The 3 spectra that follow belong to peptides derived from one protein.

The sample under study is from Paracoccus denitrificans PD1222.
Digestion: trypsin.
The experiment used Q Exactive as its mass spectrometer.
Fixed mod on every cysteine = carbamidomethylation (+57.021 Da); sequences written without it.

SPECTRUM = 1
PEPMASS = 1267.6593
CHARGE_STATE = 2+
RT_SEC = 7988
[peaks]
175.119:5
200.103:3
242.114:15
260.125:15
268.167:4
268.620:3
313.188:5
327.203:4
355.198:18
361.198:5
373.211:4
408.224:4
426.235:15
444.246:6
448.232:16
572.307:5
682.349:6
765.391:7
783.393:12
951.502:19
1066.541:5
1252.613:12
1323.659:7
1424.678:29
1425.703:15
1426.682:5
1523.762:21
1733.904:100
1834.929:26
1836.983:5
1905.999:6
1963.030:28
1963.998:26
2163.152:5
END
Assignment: SATIAQGATPIVTAWDYNLLSWR - confident, 99%
Peak labels: y1 at 175.119, AQ internal at 200.103, b3-H2O at 242.114, b3 at 260.125, IAQ internal at 313.188, b4-H2O at 355.198, y2 at 361.198, b4 at 373.211, b5-H2O at 426.235, b5 at 444.246, y3 at 448.232, b6 at 572.307, b8-H2O at 682.349, b9-H2O at 783.393, y7 at 951.502, y8 at 1066.541, y9 at 1252.613, y10 at 1323.659, y11 at 1424.678, y12 at 1523.762, y14 at 1733.904, y15 at 1834.929, y16 at 1905.999, y17 at 1963.030

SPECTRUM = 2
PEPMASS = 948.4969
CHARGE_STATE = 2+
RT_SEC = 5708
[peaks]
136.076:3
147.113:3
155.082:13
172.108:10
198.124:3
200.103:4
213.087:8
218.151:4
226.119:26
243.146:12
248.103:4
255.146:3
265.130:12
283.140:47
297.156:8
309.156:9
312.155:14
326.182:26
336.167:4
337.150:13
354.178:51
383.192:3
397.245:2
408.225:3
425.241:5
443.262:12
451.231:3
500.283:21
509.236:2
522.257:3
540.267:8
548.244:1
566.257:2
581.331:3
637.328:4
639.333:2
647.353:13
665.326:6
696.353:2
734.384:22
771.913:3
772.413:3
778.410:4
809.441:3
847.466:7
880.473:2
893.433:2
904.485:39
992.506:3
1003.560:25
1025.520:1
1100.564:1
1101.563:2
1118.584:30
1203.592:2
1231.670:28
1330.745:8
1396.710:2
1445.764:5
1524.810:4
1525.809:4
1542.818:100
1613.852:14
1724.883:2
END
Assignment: GPQAPDVIDVGLSFGPQAK - confident, 99%
Peak labels: y1 at 147.113, b2 at 155.082, QA-CO internal at 172.108, PQ-CO internal at 198.124, QA internal at 200.103, PD internal at 213.087, y2 at 218.151, PQ internal at 226.119, a3 at 255.146, b3-H2O at 265.130, b3 at 283.140, PQA internal at 297.156, PDV internal at 312.155, a4 at 326.182, b4-H2O at 336.167, b4-NH3 at 337.150, b4 at 354.178, APDV internal at 383.192, PDVI internal at 425.241, y4 at 443.262, b5 at 451.231, y5 at 500.283, PQAPD internal at 509.236, PDVID internal at 540.267, b6-H2O at 548.244, b6 at 566.257, a7 at 637.328, PDVIDV internal at 639.333, y6 at 647.353, b7 at 665.326, y7 at 734.384, y15^2 at 771.913, y15^2 isotope at 772.413, b8 at 778.410, y8 at 847.466, b9 at 893.433, y9 at 904.485, b10 at 992.506, y10 at 1003.560, y11-NH3 at 1101.563, y11 at 1118.584, y12 at 1231.670, y13 at 1330.745, b14 at 1396.710, y14 at 1445.764, y15-H2O at 1524.810, y15-H2O isotope at 1525.809, y15 at 1542.818, y16 at 1613.852, y17-NH3 at 1724.883
Likely interfering peptide: IPQELLDALPPAEAYEK, 2+, precursor 949.00. Ions: b5 at 581.331, b7 at 809.441, b8 at 880.473, y11 at 1203.592

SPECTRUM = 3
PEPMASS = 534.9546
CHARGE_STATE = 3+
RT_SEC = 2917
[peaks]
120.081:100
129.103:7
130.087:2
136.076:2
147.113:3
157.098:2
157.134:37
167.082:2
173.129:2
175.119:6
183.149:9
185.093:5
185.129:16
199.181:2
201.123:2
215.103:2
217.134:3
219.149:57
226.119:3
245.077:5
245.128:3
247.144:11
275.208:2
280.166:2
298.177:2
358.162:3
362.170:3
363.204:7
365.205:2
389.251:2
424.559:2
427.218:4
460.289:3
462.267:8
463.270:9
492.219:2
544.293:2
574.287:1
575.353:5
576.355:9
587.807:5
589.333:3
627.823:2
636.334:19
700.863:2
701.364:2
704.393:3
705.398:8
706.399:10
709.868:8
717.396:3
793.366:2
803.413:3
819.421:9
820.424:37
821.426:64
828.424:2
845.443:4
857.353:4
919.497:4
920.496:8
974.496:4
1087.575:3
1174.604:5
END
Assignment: AIFPSLEQQEANKK - confident, 99%
Peak labels: immonium F at 120.081, y1-H2O at 129.103, y1-NH3 at 130.087, y1 at 147.113, PS-CO internal at 157.098, a2 at 157.134, PS-H2O internal at 167.082, SL-CO internal at 173.129, PS internal at 185.093, b2 at 185.129, SL internal at 201.123, FP-CO internal at 217.134, FP internal at 245.128, y2 at 275.208, PSL-H2O internal at 280.166, PSL internal at 298.177, y3 at 389.251, y11^3 at 424.559, PSLE internal at 427.218, y4 at 460.289, y9^2 at 544.293, y10^2 at 587.807, y5 at 589.333, y11-NH3^2 at 627.823, y11^2 at 636.334, y12-H2O^2 at 700.863, y12-H2O^2 isotope at 701.364, y12^2 at 709.868, y6 at 717.396, y7-NH3 at 828.424, y7 at 845.443, y8 at 974.496, y9 at 1087.575, y10 at 1174.604

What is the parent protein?
Extracellular solute-binding protein, family 1 (Pden_0829, A1B097).

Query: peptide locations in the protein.
GPQAPDVIDVGLSFGPQAK (92-110), SATIAQGATPIVTAWDYNLLSWR (228-250), AIFPSLEQQEANKK (339-352).

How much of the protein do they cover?
They account for 56 of the protein's 368 residues (15%).